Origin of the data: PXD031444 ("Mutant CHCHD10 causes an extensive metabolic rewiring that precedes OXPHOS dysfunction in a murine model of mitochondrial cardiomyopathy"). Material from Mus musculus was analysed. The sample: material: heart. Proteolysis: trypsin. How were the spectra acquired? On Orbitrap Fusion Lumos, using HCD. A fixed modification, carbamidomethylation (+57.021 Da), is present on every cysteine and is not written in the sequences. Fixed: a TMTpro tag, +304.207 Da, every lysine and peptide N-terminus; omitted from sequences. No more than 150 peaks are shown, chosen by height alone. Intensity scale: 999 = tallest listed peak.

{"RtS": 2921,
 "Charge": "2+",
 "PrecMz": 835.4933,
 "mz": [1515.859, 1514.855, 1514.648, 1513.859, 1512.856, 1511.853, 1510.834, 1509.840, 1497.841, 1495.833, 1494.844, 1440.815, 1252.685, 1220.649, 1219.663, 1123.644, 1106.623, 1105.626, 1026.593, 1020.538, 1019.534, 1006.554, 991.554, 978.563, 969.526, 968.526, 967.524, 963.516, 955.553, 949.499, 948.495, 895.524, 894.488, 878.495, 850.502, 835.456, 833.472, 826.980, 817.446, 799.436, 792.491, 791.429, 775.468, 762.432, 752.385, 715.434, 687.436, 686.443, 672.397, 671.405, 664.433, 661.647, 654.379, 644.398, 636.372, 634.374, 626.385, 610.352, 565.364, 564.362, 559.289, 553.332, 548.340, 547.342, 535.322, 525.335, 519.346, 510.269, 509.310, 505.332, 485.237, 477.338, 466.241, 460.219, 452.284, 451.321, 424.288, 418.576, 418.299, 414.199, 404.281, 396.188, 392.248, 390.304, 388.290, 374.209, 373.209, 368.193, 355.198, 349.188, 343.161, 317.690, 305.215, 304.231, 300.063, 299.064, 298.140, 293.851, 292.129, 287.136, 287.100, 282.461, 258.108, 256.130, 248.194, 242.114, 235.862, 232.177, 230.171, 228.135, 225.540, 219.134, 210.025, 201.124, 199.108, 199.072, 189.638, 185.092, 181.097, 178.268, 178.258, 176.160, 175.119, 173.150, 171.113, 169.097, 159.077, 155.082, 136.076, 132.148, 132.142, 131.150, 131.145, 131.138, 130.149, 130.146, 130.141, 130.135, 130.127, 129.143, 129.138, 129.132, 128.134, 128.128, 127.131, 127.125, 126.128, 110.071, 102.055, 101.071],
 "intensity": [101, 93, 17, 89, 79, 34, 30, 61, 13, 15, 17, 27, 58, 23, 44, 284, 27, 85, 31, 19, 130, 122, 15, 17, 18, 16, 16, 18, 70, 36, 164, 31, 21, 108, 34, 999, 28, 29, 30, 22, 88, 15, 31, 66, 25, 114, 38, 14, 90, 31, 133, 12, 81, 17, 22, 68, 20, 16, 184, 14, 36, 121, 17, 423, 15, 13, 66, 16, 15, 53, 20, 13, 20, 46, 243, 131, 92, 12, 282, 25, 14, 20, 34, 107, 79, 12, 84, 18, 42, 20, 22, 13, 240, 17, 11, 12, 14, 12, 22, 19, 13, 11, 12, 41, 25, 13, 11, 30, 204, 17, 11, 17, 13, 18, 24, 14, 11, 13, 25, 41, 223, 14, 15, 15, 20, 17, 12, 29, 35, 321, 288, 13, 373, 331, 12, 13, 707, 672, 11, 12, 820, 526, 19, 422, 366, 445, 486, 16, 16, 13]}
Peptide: LEPAYQVNK, 0.99
Modified residues: only the fixed ones
Elemental formula: C64[13C]14H126N14[15N]4O21
Theoretical neutral mass: 1668.9696 Da
Explained intensity: 65%
Cleavages seen: 8 of 8
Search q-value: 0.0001
Source protein: Myosin-binding protein C, cardiac-type (Mybpc3, O70468)
Species: Mus musculus
Fragment assignments:
Imm-Q	101.07
Imm-E	102.06
reporter ion	126.13
reporter ion	127.13
reporter ion	127.13
reporter ion	128.13
reporter ion	128.13
reporter ion	129.13
reporter ion	129.14
reporter ion	129.14
reporter ion	130.14
reporter ion	130.14
reporter ion	130.15
reporter ion	131.14
reporter ion	131.15
reporter ion	131.15
reporter ion	132.14
reporter ion	132.15
Imm-Y	136.08
internal EPA	298.14
whole tag	305.22
a1	390.30
b1	418.30
y1	451.32
internal PAYQ	460.22
a2	519.35
b2	547.34
internal PAYQV	559.29
y2	565.36
b3-H2O	626.39
b3	644.40
y3	664.43
a4	687.44
b4	715.43
y4-NH3	775.47
y4	792.49
precursor-NH3++	826.98
a5	850.50
b5	878.50
y5	955.55
a6	978.56
b6	1006.55
y6	1026.59
b7	1105.63
b7 M+1	1106.62
y7	1123.64
b8	1219.66
y8	1252.69
Apparently also in the isolation window: SLEQADAPTSQAGGVEAQSPGTV (3+), giving y2 219.13, y4 373.21, b2 505.33, b3 634.37, b4 762.43, b5 833.47, b6 948.50, b7 1019.53